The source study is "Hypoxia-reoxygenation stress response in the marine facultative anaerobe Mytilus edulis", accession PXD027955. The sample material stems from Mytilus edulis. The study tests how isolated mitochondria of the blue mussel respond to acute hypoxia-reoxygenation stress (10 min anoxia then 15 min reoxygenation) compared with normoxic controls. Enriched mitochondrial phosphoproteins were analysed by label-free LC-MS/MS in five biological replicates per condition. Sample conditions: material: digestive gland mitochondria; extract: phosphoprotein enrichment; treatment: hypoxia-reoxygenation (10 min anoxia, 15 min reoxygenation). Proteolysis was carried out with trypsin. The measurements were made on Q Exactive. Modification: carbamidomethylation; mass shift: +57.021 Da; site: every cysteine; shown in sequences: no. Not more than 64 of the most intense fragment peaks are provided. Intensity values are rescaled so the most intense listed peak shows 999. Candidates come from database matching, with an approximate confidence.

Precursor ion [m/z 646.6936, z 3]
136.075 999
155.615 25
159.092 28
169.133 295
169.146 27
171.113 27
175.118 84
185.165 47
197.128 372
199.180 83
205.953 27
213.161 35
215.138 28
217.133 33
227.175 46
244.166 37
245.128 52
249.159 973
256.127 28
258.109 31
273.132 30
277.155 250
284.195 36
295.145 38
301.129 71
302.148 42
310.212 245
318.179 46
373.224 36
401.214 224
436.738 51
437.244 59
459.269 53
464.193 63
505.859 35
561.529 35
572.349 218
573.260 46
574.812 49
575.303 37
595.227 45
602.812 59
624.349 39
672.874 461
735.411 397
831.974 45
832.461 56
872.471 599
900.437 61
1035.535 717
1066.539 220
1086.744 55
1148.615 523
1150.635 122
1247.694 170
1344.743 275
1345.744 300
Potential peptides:
1. YILGFPVIYHYINGIR: very strong, 99%
Mods: none; Elemental formula: C96H140N22O21; Calculated mass: 1937.0563 Da; Precursor error: +1.4 ppm; Explained intensity: 85%; Bonds covered: 10 of 15; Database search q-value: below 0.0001; Protein's organism: Mytilus edulis
Marked peaks: 175.118 (y1), 459.269 (y4), 572.349 (y5), 735.411 (y6), 872.471 (y7), 436.738 (y7^2+), 1035.535 (y8), 1148.615 (y9), 574.812 (y9^2+), 1247.694 (y10), 624.349 (y10^2+), 1344.743 (y11), 672.874 (y11^2+), 277.155 (b2), 249.159 (a2), 169.133 (int(PV-CO)), 171.113 (int(LG)), 185.165 (int(VI-CO)), 197.128 (int(PV)), 199.180 (int(IL-CO)), 213.161 (int(VI)), 217.133 (int(FP-CO)), 227.175 (int(IL)), 245.128 (int(FP)), 273.132 (int(YH-CO)), 284.195 (int(ILG)), 301.129 (int(YH)), 302.148 (int(GFP)), 310.212 (int(PVI)), 318.179 (int(LGF)), 464.193 (int(YHY)), 136.075 (immonium Y), 1345.744 (y11 13C)